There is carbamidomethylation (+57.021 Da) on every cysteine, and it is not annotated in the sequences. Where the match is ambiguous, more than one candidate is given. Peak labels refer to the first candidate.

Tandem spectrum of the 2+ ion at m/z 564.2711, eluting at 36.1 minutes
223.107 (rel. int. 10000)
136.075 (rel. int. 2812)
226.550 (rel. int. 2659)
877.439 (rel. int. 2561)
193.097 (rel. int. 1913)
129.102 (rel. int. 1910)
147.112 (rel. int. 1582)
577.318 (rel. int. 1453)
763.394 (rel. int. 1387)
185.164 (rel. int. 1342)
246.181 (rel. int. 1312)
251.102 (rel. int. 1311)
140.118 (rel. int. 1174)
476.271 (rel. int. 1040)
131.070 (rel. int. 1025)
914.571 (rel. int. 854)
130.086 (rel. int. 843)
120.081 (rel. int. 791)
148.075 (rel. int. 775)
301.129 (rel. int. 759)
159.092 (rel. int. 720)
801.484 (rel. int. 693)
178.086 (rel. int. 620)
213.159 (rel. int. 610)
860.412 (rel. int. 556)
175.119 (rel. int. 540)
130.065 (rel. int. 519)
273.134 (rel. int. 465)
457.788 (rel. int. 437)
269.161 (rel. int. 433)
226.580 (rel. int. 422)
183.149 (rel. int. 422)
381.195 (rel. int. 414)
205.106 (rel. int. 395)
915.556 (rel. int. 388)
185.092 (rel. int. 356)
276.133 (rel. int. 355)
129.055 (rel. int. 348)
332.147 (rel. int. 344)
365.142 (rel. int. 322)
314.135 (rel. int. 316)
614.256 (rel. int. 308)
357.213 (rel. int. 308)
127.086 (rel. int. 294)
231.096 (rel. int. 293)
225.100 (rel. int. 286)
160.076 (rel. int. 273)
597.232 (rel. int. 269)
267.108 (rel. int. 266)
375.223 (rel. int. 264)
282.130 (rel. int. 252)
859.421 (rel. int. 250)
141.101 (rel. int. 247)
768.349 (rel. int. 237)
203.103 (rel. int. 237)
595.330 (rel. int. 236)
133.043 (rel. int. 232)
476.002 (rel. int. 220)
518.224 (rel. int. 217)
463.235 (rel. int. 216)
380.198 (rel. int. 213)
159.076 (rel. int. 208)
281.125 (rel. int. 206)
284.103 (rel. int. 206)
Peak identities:
y1-H2O 129.102
y1-NH3 130.086
imm Y 136.075
y1 147.112
imm W 159.092
internal TT-H2O 185.092
internal TT 203.103
a2 223.107
internal TE 231.096
y2 246.181
b2 251.102
internal NW-CO 273.134
internal NW 301.129
y3-H2O 357.213
b3 365.142
y3 375.223
y4 476.271
internal WTTE 518.224
y5 577.318
y6 763.394
y7-H2O 859.421
y7-NH3 860.412
y7 877.439
Best hit: SYNWTTEVK (prob. 0.99)
Elemental formula: C51H74N12O17 | Calculated monoisotopic mass: 1126.5295 Da | Cleavages seen: 7 of 8 | Order not fixed by the main ion series: S1-Y2

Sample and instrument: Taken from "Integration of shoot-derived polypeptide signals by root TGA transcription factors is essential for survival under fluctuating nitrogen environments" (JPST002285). The sample was sourced from Arabidopsis thaliana. The protein sample was treated with trypsin for digestion. The instrument was Orbitrap Exploris 480, and the fragmentation method was HCD.